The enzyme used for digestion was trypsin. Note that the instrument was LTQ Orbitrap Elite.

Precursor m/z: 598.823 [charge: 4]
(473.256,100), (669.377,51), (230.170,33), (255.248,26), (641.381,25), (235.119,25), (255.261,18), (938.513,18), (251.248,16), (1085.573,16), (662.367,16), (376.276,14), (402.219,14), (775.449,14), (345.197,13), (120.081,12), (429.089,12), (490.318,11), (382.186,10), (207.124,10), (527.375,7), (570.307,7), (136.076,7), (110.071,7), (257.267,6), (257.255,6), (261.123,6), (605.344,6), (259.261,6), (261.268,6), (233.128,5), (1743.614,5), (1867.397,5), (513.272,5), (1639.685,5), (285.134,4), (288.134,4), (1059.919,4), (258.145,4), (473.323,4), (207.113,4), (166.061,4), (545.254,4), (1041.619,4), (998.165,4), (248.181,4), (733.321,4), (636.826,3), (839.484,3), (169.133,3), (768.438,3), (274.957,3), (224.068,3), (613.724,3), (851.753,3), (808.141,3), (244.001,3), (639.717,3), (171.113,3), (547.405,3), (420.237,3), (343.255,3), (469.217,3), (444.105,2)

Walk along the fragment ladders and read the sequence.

Charge 4+ and m/z 598.823 put the neutral mass of the precursor at 2391.263 Da.

y series, read from the C-terminus, beginning at water plus a proton (19.018):
y1 376.276: +357.258 = K(+229.16)
y2 490.318: +114.042 = N
y3 605.344: +115.026 = D
y4 662.367: +57.023 = G
y5 775.449: +113.082 = L/I
y6 938.513: +163.064 = Y
y7 1085.573: +147.060 = F
What remains between the final y ion and the whole peptide (MH+)? 1306.70 = an unresolved gap

The b ladder begins at 1.007 (a proton) and is read from the N-terminus:
b1 345.197: +344.190 = maybe D, after taking off the terminal +229.16
b2 402.219: +57.022 = G
b3 473.256: +71.037 = A
b4 570.307: +97.051 = P
b5 669.377: +99.070 = V
b6 768.438: +99.061 = V
b7 839.484: +71.046 = A

Joining the ladders at b 839.484 and y 1085.573: 468.22 = an unresolved gap

The steps fix (344.190 Da)GAPVVA(468.22 Da)FYLGDNK[+229.1629], where a mass stands for residues that they leave open. Each L may be isoleucine.

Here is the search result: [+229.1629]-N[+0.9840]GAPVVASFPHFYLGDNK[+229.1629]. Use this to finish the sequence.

[+229.1629]-N[+0.9840] accounts for the 344.190 gap (calc. 344.190).
SFPH accounts for the 468.22 gap (calc. 468.212).
Its calculated mass is 2391.263 Da, and the precursor gives 2391.263.

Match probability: 0.99
Assigned peaks:
376.276 → y1
490.318 → y2
605.344 → y3
662.367 → y4
775.449 → y5
938.513 → y6
1085.573 → y7
345.197 → b1
402.219 → b2
473.256 → b3
570.307 → b4
669.377 → b5
768.438 → b6
839.484 → b7
641.381 → a5
171.113 → int VA
207.124 → int PH-CO
235.119 → int PH
258.145 → int VAS
285.134 → int HF
382.186 → int FPH
469.217 → int SFPH
545.254 → int PHFY
110.071 → H immonium
120.081 → F immonium
136.076 → Y immonium
230.170 → tag ion